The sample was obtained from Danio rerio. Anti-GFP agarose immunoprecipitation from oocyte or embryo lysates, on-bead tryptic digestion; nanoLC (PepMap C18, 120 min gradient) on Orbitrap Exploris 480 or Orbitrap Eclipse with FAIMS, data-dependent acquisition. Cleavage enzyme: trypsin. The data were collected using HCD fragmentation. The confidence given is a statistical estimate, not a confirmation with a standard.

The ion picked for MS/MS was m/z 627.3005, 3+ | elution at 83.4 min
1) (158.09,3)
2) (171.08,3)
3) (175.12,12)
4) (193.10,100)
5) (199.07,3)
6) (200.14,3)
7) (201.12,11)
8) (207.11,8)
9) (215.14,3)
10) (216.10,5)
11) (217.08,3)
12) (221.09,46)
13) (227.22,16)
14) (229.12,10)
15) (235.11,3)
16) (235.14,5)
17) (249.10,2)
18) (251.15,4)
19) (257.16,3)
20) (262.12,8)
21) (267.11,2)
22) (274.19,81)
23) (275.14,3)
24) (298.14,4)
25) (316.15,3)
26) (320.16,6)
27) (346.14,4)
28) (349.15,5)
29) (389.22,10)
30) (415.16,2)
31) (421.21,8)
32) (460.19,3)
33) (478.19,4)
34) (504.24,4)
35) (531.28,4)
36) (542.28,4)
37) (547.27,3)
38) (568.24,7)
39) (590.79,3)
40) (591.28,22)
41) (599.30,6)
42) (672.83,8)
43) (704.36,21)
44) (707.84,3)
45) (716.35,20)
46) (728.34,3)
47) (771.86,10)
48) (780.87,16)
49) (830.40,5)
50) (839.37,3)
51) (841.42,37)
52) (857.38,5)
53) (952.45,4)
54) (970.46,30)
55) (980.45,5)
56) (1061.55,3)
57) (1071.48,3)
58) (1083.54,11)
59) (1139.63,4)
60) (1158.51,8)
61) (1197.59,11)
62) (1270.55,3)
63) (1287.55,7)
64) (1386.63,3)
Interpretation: GYVESFNLEHLSDDVR [0.99]
PTMs: none | Precursor error: +2.6 ppm | Explained intensity: 84% | Cleavages seen: 14 of 15 | From protein: Uncharacterized protein wu:fi34b01 (wu:fi34b01, A0A8M1PUL9) | Protein's organism: Danio rerio | Measured neutral mass: 1878.880 Da | Residues whose order the peaks leave open: G1-Y2
Peak annotations:
1) (158.09,3) <y1-17>
2) (171.08,3) <none>
3) (175.12,12) <y1>
4) (193.10,100) <a2>
5) (199.07,3) <int. ES-18>
6) (200.14,3) <none>
7) (201.12,11) <int. LS>
8) (207.11,8) <int. SF-28>
9) (215.14,3) <none>
10) (216.10,5) <none>
11) (217.08,3) <int. ES>
12) (221.09,46) <b2>
13) (227.22,16) <none>
14) (229.12,10) <int. VE>
15) (235.11,3) <int. SF>
16) (235.14,5) <none>
17) (249.10,2) <int. EH-18>
18) (251.15,4) <int. HL>
19) (257.16,3) <y2-17>
20) (262.12,8) <int. FN>
21) (267.11,2) <int. EH>
22) (274.19,81) <y2>
23) (275.14,3) <none>
24) (298.14,4) <int. VES-18>
25) (316.15,3) <int. VES>
26) (320.16,6) <b3>
27) (346.14,4) <none>
28) (349.15,5) <int. SFN>
29) (389.22,10) <y3>
30) (415.16,2) <none>
31) (421.21,8) <y7^2+>
32) (460.19,3) <none>
33) (478.19,4) <int. ESFN>
34) (504.24,4) <y4>
35) (531.28,4) <none>
36) (542.28,4) <y9^2+>
37) (547.27,3) <none>
38) (568.24,7) <none>
39) (590.79,3) <y10-17^2+>
40) (591.28,22) <y5>
41) (599.30,6) <y10^2+>
42) (672.83,8) <y11^2+>
43) (704.36,21) <y6>
44) (707.84,3) <y12-17^2+>
45) (716.35,20) <y12^2+>
46) (728.34,3) <none>
47) (771.86,10) <y13-18^2+>
48) (780.87,16) <y13^2+>
49) (830.40,5) <y14^2+>
50) (839.37,3) <none>
51) (841.42,37) <y7>
52) (857.38,5) <none>
53) (952.45,4) <y8-18>
54) (970.46,30) <y8>
55) (980.45,5) <none>
56) (1061.55,3) <none>
57) (1071.48,3) <none>
58) (1083.54,11) <y9>
59) (1139.63,4) <none>
60) (1158.51,8) <none>
61) (1197.59,11) <y10>
62) (1270.55,3) <none>
63) (1287.55,7) <none>
64) (1386.63,3) <none>